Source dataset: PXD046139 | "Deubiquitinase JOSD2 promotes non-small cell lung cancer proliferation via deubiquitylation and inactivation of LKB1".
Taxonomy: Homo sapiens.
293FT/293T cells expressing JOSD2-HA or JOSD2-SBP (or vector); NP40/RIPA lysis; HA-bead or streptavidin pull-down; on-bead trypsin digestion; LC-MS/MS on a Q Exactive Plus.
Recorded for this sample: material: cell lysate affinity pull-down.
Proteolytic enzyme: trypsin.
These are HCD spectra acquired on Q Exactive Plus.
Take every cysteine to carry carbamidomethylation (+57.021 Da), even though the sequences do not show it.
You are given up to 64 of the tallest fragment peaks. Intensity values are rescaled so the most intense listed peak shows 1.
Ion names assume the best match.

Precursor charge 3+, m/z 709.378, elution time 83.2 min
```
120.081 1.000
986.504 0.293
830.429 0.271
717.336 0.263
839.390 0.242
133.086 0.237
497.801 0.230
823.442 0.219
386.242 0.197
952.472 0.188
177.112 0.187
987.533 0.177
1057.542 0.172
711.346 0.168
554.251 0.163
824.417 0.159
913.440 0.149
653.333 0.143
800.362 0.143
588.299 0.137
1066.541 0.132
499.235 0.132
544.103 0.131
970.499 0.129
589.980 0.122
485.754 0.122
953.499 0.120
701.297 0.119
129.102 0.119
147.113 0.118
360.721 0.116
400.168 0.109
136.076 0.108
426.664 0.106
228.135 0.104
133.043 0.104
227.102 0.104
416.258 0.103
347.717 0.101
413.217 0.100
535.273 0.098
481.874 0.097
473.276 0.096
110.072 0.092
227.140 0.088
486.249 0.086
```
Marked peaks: y1 +K (147.113); y4 +PAA (386.242); y5 +S (473.276); y6 +D (588.299); y7 +E (717.336); y8 +L (830.429); y10 +GV (986.504); y11 +A (1057.542); b6 (554.251); b7 +V (653.333); b9 +GI (823.442); b10 +F (970.499); y1-18 (129.102); y5-18^2 (228.135); b10-18 (952.472); imm(F) (120.081)
Ranked matches: {"(+26.02)-LAGGNDVGIFVAGVLEDSPAAK": "75%"}
Precursor neutral mass: 2125.112 Da